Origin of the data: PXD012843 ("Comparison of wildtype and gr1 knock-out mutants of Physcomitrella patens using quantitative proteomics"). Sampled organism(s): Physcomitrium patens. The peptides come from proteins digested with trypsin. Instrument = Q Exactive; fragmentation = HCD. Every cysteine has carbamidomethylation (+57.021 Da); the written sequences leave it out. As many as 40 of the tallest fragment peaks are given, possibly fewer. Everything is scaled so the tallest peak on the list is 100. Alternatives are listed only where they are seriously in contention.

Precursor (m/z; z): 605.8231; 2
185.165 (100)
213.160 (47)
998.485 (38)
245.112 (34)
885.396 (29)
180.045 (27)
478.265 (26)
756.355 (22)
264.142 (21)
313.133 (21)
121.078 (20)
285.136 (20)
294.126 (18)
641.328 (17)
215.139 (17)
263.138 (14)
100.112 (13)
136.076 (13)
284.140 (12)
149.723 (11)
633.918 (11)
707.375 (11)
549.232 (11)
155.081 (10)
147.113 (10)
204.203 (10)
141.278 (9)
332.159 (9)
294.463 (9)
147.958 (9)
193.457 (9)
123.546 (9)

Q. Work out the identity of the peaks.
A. 147.113: y1 +K | 478.265: y4 +PYA | 641.328: y5 +Y | 756.355: y6 +D | 885.396: y7 +E | 998.485: y8 +I | 213.160: b2 +LV | 185.165: a2 | 332.159: int PYA | 136.076: imm. Y

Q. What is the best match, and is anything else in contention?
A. LVIEDYPYAK
Confidence: near certain

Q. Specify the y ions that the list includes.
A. y1, y4, y5, y6, y7 and y8.

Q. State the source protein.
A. Lipoxygenase-3 (A4ZFY8), residues 688 to 697; the same sequence is also encoded elsewhere (other genes: 1).

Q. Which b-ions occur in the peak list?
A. b2.

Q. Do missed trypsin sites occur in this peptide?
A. Zero missed sites.